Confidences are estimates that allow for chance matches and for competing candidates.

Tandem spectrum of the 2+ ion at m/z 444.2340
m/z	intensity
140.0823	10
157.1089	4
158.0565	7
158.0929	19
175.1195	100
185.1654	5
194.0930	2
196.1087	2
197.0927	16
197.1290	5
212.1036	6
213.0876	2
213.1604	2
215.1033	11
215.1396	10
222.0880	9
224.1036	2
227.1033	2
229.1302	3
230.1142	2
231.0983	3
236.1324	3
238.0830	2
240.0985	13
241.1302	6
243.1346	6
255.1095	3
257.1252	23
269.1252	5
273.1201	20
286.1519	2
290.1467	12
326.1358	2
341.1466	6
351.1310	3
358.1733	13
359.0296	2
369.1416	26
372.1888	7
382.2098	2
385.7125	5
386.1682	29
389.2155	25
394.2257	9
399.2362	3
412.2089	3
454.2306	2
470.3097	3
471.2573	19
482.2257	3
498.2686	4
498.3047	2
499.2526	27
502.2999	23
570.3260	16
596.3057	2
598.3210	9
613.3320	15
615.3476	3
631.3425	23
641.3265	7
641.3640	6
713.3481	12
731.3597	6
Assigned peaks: 175.1195 -> y1, 290.1467 -> y2, 389.2155 -> y3, 502.2999 -> y4, 386.1682 -> b4, 499.2526 -> b5, 598.3210 -> b6, 713.3481 -> b7, 157.1089 -> y1-18, 158.0929 -> y1-17, 273.1201 -> y2-17, 372.1888 -> y3-17, 369.1416 -> b4-17, 482.2257 -> b5-17, 358.1733 -> a4, 471.2573 -> a5, 570.3260 -> a6, 185.1654 -> internal-IV-28, 213.1604 -> internal-IV, 215.1033 -> internal-VD, 257.1252 -> internal-ANA
ID: EANAIVDR
ID confidence: 85%
Modifications: none
Calculated monoisotopic mass: 886.4508 Da
Share of listed intensity explained: 64%
Bond coverage: 4 of 7
From protein: Nesprin-2 (Syne2, Q6ZWQ0)
Position in protein: 1609-1616
Species: Mus musculus

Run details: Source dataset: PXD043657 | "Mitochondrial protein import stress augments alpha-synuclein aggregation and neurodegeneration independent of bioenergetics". The sample was taken from Mus musculus. Experimental condition: material: spinal cord, Triton X-100 insoluble fraction; extract: 0.5% Triton X-100 insoluble fraction. Protease: trypsin. Tandem mass spectra were obtained on Orbitrap Fusion Lumos.